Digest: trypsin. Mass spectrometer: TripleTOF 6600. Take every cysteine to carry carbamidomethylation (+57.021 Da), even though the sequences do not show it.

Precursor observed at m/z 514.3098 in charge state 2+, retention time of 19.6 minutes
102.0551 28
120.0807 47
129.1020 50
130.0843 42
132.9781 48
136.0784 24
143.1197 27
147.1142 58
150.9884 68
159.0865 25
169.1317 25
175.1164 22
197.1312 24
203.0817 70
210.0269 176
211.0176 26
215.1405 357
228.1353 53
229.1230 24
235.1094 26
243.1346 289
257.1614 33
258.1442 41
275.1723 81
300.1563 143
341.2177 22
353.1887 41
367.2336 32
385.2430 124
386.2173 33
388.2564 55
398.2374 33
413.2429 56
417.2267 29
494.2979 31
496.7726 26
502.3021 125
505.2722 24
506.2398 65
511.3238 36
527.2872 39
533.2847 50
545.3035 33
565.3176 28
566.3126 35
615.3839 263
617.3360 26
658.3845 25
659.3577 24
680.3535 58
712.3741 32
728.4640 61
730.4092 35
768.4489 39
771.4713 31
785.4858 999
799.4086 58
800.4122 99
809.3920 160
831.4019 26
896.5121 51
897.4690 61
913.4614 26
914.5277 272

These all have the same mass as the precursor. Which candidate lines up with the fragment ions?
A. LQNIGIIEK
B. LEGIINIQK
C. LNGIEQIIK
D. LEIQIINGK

LEGIINIQK, choice B. Matched b and y ions by option: 2 for A, 11 for B, 5 for C and 4 for D.

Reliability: 99%
Matched peaks:
- 102.0551: imm(E)
- 129.1020: y1-H2O+
- 130.0843: y1-NH3+
- 147.1142: y1+
- 215.1405: a2+
- 228.1353: internal IN
- 243.1346: b2+
- 257.1614: y2-H2O+
- 258.1442: y2-NH3+
- 275.1723: y2+
- 300.1563: b3+
- 341.2177: internal IIN
- 385.2430: a4+
- 388.2564: y3+
- 413.2429: b4+
- 502.3021: y4+
- 615.3839: y5+
- 728.4640: y6+
- 768.4489: y7-NH3+
- 785.4858: y7+
- 896.5121: y8-H2O+
- 914.5277: y8+